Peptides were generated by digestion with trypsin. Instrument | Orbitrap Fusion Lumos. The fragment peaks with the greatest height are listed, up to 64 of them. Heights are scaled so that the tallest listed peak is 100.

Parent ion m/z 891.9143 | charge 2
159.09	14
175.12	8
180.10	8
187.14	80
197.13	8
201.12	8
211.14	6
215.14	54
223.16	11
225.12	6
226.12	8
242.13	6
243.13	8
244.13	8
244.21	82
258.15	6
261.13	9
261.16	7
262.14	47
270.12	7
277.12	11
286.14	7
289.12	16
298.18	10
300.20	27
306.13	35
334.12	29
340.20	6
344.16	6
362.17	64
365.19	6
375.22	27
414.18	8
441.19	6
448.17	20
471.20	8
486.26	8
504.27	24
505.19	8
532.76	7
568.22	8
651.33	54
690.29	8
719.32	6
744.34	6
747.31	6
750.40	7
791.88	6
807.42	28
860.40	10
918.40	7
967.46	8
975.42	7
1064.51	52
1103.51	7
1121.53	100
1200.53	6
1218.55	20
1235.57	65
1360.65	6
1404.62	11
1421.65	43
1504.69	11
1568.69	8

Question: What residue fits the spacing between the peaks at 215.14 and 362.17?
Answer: Spacing 147.03 -> methionine (M) with oxidation, residue mass 147.04.

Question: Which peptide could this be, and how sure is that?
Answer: TIM[Oxidation]WNGPC[Carbamidomethyl]GVFEIDK
P(correct): 99%

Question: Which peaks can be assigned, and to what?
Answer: 159.09 is immonium W, 187.14 is a2, 197.13 is b2-H2O, 215.14 is b2, 225.12 is internal EI-H2O, 243.13 is internal EI, 244.13 is y2-H2O, 261.13 is internal IM[Oxidation], 262.14 is y2, 277.12 is internal FE, 298.18 is b3-CH4SO, 306.13 is internal M[Oxidation]W-CO, 334.12 is internal M[Oxidation]W, 344.16 is b3-H2O, 362.17 is b3, 375.22 is y3, 414.18 is internal PC[Carbamidomethyl]GV, 448.17 is internal M[Oxidation]WN, 486.26 is y4-H2O, 504.27 is y4, 505.19 is internal M[Oxidation]WNG, 532.76 is y9^2+, 651.33 is y5, 690.29 is internal PC[Carbamidomethyl]GVFE, 719.32 is b6, 750.40 is y6, 807.42 is y7, 967.46 is y8, 1064.51 is y9, 1103.51 is y10-H2O, 1121.53 is y10, 1218.55 is y11-NH3, 1235.57 is y11, 1404.62 is y12-NH3, 1421.65 is y12, 1504.69 is y13-CH4SO, 1568.69 is y13

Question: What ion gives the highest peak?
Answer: The ion y10 accounts for m/z 1121.53: the last 10 residues (GPCGVFEIDK), charge 1+.

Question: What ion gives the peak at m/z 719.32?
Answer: mz=719.32; ion=b6; description=the first 6 residues (TIMWNG), charge 1+